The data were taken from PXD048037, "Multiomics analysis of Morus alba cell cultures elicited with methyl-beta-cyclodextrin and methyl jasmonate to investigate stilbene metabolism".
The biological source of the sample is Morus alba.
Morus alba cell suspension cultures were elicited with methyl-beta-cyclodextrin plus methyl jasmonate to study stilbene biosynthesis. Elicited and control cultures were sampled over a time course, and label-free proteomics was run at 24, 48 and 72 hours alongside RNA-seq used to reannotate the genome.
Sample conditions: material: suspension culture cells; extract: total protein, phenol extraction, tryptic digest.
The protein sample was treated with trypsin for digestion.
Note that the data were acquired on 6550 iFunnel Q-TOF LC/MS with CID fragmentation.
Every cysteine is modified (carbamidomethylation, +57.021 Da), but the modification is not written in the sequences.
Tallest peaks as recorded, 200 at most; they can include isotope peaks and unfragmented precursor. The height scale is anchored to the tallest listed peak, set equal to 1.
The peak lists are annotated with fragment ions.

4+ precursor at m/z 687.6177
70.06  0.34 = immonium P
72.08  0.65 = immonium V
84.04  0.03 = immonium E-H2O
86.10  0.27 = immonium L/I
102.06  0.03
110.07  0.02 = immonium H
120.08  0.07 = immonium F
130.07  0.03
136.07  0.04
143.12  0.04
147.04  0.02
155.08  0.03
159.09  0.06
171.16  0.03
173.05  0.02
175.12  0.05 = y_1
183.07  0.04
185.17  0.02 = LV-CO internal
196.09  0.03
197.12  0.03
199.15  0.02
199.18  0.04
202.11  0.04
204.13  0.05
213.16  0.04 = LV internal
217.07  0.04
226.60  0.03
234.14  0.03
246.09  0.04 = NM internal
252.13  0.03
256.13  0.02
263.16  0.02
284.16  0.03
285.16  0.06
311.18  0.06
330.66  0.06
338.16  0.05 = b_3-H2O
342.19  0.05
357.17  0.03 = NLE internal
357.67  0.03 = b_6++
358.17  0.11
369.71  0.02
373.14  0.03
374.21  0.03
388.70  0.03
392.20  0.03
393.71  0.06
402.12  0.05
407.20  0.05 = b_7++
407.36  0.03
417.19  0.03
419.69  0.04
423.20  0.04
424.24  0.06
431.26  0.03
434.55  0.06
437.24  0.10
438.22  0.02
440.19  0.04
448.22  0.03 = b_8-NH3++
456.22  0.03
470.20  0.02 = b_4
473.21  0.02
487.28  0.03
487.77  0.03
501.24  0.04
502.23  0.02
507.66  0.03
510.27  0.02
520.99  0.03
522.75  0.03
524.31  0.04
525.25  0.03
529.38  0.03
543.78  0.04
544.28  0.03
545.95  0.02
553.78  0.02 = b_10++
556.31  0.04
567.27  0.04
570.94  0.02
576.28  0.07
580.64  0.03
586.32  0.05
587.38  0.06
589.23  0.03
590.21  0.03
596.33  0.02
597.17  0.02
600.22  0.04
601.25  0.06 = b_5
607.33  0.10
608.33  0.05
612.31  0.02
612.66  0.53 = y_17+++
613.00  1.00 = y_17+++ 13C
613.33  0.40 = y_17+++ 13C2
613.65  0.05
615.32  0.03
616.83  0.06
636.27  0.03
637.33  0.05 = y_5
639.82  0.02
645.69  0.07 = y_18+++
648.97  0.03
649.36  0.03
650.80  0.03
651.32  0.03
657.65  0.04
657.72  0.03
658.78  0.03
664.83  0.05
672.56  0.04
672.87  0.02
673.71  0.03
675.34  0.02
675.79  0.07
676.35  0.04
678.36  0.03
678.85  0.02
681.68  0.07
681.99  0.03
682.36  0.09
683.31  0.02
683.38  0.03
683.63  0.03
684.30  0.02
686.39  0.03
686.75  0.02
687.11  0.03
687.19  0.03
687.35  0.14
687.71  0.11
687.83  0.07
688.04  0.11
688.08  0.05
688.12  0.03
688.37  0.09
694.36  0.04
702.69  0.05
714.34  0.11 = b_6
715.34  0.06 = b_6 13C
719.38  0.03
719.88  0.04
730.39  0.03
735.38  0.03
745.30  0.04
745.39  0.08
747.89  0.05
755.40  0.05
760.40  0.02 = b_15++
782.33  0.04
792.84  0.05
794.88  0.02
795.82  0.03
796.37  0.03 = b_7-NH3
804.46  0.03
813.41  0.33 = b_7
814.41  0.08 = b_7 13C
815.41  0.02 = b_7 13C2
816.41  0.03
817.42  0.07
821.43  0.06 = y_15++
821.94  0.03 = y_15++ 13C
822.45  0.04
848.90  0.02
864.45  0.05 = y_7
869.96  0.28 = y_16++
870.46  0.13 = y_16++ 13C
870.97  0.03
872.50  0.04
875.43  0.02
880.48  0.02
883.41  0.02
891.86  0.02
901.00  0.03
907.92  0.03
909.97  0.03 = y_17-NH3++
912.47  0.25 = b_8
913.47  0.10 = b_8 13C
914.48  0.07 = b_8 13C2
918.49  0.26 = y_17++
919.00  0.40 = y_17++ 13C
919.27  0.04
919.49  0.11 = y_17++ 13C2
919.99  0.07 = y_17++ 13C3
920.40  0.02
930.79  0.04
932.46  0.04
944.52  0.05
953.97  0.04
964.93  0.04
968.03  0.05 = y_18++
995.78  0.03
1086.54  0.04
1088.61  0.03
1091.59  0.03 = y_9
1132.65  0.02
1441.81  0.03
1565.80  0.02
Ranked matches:
1. AFHNMLVVPPGSGIVHQVNLEYLGR, probability 0.90
Chemical formula: C125H195N35O33S
Precursor error: +1.4 ppm
Intensity explained: 51%
Order not fixed by the main ion series: A1-N4, G11-V15, Q17-V18, N19-L20, E21-G24